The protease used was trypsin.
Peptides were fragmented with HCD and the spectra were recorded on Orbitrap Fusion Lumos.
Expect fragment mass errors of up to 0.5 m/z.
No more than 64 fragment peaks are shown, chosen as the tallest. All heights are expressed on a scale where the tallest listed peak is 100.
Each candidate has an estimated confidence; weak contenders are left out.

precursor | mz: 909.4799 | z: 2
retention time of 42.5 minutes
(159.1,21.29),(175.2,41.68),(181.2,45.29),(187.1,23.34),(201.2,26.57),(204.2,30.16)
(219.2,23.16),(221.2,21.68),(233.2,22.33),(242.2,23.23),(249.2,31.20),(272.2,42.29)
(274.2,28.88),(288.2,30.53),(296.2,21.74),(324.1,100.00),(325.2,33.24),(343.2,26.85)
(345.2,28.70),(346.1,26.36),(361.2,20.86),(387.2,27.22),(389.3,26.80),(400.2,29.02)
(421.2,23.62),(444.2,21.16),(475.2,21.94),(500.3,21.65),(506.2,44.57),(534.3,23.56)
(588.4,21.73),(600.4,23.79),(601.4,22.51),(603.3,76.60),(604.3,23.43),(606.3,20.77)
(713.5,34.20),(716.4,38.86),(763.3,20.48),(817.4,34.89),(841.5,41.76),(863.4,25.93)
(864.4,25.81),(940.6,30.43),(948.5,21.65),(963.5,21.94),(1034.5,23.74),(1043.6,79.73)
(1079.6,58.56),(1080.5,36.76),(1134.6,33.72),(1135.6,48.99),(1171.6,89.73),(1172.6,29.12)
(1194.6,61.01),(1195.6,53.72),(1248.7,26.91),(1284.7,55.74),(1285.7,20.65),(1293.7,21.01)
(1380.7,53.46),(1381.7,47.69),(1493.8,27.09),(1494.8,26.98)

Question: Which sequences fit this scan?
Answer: FASDLLQCVQLTVQPR
Chance of being right: 0.99

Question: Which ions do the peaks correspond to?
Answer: 175.2 [y1]; 201.2 [b2-H2O]; 219.2 [b2]; 272.2 [y2]; 288.2 [b3-H2O]; 400.2 [y3]; 421.2 [b4]; 534.3 [b5]; 600.4 [y5]; 713.5 [y6]; 841.5 [y7]; 940.6 [y8]; 1043.6 [y9]; 1171.6 [y10]; 1172.6 [y10 M+1]; 1284.7 [y11]; 1285.7 [y11 M+1]

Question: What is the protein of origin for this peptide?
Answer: Plexin-A1 (Plxna1, P70206), residues 554 to 569.

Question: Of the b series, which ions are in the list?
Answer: b2, b4 and b5.